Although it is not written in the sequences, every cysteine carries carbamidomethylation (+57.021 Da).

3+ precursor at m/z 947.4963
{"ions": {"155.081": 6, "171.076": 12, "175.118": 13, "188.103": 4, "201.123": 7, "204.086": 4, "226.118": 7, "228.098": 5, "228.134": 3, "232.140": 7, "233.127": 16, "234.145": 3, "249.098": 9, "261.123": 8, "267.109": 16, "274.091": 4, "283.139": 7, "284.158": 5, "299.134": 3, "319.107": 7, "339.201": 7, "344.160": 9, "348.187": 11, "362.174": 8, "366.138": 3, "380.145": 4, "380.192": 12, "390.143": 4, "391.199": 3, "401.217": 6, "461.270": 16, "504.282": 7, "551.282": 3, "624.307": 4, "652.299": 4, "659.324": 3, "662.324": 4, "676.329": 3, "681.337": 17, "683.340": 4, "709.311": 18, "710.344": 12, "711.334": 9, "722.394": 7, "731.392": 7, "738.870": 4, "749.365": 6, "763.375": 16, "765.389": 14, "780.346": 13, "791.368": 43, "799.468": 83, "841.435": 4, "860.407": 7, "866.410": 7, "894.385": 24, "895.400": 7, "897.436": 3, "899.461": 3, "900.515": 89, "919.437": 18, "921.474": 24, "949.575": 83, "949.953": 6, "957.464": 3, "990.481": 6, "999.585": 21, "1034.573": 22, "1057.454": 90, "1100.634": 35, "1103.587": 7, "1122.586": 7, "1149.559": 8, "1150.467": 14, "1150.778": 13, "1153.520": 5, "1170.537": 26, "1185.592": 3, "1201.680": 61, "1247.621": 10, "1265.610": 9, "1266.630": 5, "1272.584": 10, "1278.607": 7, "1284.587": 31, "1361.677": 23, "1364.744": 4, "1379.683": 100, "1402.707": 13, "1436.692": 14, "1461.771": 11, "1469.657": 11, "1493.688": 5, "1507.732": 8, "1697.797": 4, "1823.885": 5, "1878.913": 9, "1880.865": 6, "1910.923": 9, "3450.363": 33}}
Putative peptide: IAESNHIK[Formyl]LSGSNPYTTVTPQIINSK, 90%
Chemical formula: C124H202N34O42
Calculated mass: 2839.4716 Da
Cleavages seen: 14 of 25
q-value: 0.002
Source protein: Alpha-actinin-4 (ACTN4, O43707)
Species: Homo sapiens
Order not fixed by the main ion series: I1-H6, S10-N13, P20-I22, S25-K26
Ions assigned: 201.123 [LS internal] | 226.118 [PQ internal] | 228.134 [IN internal] | 233.127 [PY-CO internal] | 234.145 [y2] | 261.123 [PY internal] | 299.134 [SNP internal] | 339.201 [PQI internal] | 344.160 [PYT-H2O internal] | 348.187 [y3] | 362.174 [PYT internal] | 461.270 [y4] | 624.307 [a6] | 652.299 [b6] | 681.337 [b13-H2O(2+)] | 722.394 [y13-H2O(2+)] | 731.392 [y13(2+)] | 738.870 [b14(2+)] | 765.389 [b7] | 799.468 [y7] | 900.515 [y8] | 921.474 [b8] | 999.585 [y9] | 1034.573 [b9] | 1100.634 [y10] | 1103.587 [b10-H2O] | 1201.680 [y11] | 1247.621 [b12-H2O] | 1361.677 [b13-H2O] | 1364.744 [y12] | 1379.683 [b13] | 1461.771 [y13] | 1823.885 [b17-H2O]

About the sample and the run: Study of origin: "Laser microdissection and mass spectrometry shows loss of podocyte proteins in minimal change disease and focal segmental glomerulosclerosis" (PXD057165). Derived from Homo sapiens. The sample: material: kidney glomeruli (laser-microdissected, FFPE biopsy); clinical group: membranous nephropathy. Protein digestion was performed with trypsin. Analysis was carried out on Q Exactive.